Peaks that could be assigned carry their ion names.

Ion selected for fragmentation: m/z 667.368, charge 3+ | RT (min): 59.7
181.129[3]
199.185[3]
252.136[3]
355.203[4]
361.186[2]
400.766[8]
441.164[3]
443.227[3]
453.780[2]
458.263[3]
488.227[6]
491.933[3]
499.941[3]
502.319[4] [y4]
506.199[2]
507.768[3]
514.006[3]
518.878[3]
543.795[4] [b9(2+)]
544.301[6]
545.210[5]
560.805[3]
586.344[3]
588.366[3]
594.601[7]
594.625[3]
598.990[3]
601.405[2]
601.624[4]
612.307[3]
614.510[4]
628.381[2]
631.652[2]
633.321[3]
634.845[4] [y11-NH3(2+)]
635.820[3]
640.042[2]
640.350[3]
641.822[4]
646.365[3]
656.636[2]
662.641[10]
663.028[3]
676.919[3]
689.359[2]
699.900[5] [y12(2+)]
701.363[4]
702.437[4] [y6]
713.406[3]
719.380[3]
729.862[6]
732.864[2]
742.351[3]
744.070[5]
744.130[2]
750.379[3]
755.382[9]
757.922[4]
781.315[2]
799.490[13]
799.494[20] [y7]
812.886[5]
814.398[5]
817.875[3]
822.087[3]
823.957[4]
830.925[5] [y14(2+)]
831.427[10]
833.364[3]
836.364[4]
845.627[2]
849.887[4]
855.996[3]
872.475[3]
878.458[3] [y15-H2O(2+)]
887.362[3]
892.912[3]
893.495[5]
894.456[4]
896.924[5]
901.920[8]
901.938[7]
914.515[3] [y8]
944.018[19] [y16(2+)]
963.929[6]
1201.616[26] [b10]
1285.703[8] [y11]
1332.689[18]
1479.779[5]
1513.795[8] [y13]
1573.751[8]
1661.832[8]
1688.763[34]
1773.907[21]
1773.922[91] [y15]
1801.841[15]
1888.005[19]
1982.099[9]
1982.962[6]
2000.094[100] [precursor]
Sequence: ILLM[Oxidation]DLNKEDPTVLELK (0.99)
PTMs: oxidation on M4 | Formula: C89H154N20O29S | Backbone bonds with an ion: 10 of 16 | From protein: Paraoxonase (PON1, Q2KIW1) | Location: 85-101

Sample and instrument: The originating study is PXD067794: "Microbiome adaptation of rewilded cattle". The sample is from Bos taurus. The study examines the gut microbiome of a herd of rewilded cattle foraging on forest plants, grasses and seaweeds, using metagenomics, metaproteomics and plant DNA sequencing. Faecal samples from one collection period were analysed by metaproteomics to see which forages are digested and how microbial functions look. The proteins were cleaved with trypsin. MS used: timsTOF Pro.